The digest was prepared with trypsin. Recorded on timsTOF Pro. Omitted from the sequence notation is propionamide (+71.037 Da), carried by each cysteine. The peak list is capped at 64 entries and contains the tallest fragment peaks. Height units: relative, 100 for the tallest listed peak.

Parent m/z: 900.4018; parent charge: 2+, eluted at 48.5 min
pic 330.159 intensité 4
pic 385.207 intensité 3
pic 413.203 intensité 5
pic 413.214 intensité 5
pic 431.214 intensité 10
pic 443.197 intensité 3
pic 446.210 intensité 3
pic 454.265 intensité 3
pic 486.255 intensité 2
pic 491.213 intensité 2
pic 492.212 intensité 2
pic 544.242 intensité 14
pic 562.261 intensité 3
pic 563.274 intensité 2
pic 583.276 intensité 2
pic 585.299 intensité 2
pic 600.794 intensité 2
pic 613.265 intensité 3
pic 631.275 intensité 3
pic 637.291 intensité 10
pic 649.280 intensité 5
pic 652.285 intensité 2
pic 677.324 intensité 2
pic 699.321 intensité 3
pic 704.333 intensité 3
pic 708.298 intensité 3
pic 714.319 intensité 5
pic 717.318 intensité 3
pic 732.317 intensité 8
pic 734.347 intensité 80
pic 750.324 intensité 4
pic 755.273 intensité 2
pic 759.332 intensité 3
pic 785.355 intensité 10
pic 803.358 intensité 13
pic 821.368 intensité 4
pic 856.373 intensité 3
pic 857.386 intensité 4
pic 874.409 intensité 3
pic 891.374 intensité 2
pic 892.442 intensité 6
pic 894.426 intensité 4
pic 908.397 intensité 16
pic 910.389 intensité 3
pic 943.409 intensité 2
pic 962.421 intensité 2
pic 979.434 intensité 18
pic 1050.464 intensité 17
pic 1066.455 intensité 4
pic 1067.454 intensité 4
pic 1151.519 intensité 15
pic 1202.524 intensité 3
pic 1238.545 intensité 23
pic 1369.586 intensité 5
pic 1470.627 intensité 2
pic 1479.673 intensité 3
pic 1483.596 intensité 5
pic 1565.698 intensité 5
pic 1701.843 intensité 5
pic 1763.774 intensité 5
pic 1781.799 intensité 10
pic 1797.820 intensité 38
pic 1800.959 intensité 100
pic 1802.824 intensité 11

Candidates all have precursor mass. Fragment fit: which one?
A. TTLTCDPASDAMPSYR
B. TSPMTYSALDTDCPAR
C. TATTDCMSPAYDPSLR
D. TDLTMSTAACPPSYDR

D; TDLTMSTAACPPSYDR. Count of matched b and y ions: 2 for A, 1 for B, 0 for C and 15 for D.

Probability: 99%
Fragment assignments: 734.35 is y6+, 1238.55 is y11+, 979.43 is y8+, 1050.46 is y9+, 908.40 is y7+, 1151.52 is y10+, 544.24 is b5-H2O+, 803.36 is b8-H2O+, 431.21 is b4+, 637.29 is y5+, 732.32 is b7-H2O+, 649.28 is b6+, 1565.70 is y14-H2O+, 1369.59 is y12+, 413.20 is b4-H2O+, 821.37 is b8+, 1067.45 is b10+ isotope, 1066.46 is b10+, 750.32 is b7+, 717.32 is y6-NH3+, 631.28 is b6-H2O+, 874.41 is b9-H2O+, 562.26 is b5+, 1470.63 is y13+, 891.37 is y7-NH3+, 962.42 is y8-NH3+